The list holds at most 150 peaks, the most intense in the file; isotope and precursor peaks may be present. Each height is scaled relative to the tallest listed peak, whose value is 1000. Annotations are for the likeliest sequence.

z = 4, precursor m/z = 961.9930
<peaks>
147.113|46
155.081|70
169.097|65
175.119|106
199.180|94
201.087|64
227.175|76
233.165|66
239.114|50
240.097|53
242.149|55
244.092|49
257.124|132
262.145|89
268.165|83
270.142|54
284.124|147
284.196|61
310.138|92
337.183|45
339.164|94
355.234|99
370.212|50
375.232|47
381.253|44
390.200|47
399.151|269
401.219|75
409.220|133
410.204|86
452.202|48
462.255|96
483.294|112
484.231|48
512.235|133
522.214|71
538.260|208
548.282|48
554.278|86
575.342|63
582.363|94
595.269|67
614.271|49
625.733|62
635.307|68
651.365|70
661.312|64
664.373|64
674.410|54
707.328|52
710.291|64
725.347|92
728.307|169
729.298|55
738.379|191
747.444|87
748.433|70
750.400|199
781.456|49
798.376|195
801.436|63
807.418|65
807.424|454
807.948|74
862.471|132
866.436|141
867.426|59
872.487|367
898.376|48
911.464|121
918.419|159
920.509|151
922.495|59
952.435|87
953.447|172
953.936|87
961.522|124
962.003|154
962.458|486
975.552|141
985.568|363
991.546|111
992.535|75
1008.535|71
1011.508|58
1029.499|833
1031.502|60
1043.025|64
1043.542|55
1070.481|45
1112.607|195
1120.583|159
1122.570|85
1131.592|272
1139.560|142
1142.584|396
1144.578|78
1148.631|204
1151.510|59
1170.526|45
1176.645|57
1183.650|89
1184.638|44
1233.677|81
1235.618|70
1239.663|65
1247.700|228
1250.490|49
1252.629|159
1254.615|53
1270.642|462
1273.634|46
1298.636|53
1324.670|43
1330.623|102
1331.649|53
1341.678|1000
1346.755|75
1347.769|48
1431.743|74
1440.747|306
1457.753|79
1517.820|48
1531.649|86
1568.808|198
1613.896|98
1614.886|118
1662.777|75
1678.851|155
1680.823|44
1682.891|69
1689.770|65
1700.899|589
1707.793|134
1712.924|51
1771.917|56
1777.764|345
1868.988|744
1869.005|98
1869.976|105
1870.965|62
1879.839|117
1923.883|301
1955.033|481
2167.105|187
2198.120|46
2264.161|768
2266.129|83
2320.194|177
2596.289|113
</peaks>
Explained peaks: y1+ 175.119, int. AIG 242.149, int. GLP 268.165, int. PGE 284.124, b3+ 284.196, int. PPD 310.138, b4+ 381.253, y4+ 554.278, b7+ 664.373, y6+ 750.400, y7+ 807.424, y8+ 920.509, y9+ 991.546, b11+ 1008.535, y10+ 1120.583, y11+ 1233.677, b14-H2O+ 1235.618, y24-NH3++ 1252.629, b15+ 1324.670, y12+ 1346.755, y12+ M+1 1347.769, y15+ 1613.896, y15+ M+1 1614.886, b19+ 1678.851, y18+ 1955.033, y20+ 2167.105, y21+ 2264.161
Best hit: LGLPPGEASSVSGTAEAGPPDPDEPAVLLEAIGPVHQNR, 90%
Elemental formula: C167H266N46O58
Monoisotopic mass: 3843.9279 Da
Precursor mass error: +3.9 ppm
Matched intensity: 20%
Bond coverage: 18 of 38
Observed mass: 3843.943 Da

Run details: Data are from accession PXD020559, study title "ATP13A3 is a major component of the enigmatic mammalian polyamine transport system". The sample derives from Cricetulus griseus. Conditions of this sample: strain: CHO cells; material: cells; extract: membrane fraction. The digestion used trypsin. Measured on Q Exactive HF. Fragment m/z values are singly charged equivalents where a charge could be assigned, and as recorded otherwise.